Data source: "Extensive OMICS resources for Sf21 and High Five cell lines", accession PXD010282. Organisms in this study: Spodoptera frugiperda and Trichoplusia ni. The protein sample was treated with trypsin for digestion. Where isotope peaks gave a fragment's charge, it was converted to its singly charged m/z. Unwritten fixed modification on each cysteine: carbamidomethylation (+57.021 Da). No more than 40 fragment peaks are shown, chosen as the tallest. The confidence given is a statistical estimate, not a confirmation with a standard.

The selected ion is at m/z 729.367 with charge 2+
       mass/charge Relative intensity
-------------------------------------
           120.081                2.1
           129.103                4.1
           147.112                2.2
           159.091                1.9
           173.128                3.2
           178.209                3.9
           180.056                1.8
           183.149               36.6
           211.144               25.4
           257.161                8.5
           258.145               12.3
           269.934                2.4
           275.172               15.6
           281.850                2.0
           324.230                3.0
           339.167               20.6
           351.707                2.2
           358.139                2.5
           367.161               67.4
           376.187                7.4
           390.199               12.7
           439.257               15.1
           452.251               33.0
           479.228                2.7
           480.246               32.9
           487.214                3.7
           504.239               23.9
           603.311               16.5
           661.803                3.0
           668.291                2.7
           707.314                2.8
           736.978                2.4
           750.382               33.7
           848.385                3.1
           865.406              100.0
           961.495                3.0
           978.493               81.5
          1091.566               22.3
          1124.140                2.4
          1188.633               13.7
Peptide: [Gln->pyro-Glu]-QSAPLIDFVNDQK
Confidence in the match: secure, 99%
Also possible: n/a
Formula: C65H100N16O22; Theoretical neutral mass: 1456.7198 Da; Intensity explained: 94%; Bonds covered: 10 of 12; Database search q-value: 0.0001; Protein match: Solute carrier family 12 member 9 (LOC113496262, A0A7E5VSC7); Position in protein: 567-579; Taxon: Trichoplusia ni; Residues whose order the peaks leave open: Q1-A3
Labelled peaks:
y1 147.112
y2 275.172
y3 390.199
y4 504.239
y5 603.311
y6 750.382
y7 865.406
y8 978.493
y9 1091.566
y10 1188.633
b4 367.161
b5 480.246
y1-H2O 129.103
y2-H2O 257.161
y2-NH3 258.145
y4-NH3 487.214
y7-NH3 848.385
a4 339.167
a5 452.251
int PL-CO 183.149
int PL 211.144
int PLI 324.230
int IDF 376.187
int PLID 439.257
F immonium 120.081